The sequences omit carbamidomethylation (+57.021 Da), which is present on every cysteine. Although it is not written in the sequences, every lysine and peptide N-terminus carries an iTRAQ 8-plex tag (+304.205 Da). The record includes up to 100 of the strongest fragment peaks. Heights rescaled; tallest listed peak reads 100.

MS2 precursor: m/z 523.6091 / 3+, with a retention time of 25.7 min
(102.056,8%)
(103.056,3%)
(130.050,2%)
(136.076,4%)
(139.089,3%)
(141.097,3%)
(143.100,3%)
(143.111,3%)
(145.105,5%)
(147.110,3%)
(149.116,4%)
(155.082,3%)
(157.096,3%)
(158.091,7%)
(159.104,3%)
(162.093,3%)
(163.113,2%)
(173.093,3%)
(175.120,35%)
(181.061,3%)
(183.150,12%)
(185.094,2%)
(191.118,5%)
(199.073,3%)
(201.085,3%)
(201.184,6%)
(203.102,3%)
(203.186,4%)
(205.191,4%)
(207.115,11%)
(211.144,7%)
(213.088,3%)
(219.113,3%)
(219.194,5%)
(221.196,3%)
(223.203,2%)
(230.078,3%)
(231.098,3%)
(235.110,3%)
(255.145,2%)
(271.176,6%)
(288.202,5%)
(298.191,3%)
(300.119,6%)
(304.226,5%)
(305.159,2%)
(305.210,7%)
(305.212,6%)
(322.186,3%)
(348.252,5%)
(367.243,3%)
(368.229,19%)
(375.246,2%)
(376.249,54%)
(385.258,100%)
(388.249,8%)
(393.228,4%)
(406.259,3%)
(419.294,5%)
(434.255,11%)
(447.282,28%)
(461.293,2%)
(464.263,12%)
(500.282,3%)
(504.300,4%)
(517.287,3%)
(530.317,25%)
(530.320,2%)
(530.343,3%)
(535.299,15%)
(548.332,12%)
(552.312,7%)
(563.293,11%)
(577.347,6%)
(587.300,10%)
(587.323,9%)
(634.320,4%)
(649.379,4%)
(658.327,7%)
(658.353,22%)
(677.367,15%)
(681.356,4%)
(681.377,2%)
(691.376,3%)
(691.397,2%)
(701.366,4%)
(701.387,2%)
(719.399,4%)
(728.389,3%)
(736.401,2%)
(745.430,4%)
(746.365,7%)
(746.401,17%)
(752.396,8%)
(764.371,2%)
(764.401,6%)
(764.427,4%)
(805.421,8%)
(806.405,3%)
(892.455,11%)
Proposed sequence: AATESFASDPIR (firm, 99%)
Modified residues: only the fixed ones
Theoretical neutral mass: 1567.8149 Da
Backbone bonds with an ion: 11 of 11
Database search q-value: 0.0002
From protein: Pyruvate kinase PKM (PKM, P11979)
Annotated peaks: 102.056 = immonium E, 155.082 = int(AT-H2O), 158.091 = y1-NH3, 173.093 = int(AT), 175.120 = y1, 183.150 = int(PI-CO), 185.094 = int(DP-CO), 191.118 = int(FA-CO), 203.102 = int(TE-CO), 211.144 = int(PI), 213.088 = int(DP), 219.113 = int(FA), 231.098 = int(TE), 235.110 = int(SF), 271.176 = y2-NH3, 288.202 = y2, 300.119 = int(SDP), 305.212 = whole tag, 348.252 = a1, 367.243 = y3-H2O, 368.229 = y3-NH3, 376.249 = b1, 385.258 = y3, 419.294 = a2, 447.282 = b2, 500.282 = y4, 530.320 = b3-H2O, 548.332 = b3, 587.323 = y5, 649.379 = a4, 658.353 = y6, 677.367 = b4, 746.401 = b5-H2O, 764.401 = b5, 805.421 = y7, 892.455 = y8

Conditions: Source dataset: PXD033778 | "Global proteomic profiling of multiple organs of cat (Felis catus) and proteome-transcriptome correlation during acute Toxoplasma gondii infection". The analysed material came from Felis catus. Proteolysis: trypsin. Acquisition was done on TripleTOF 5600.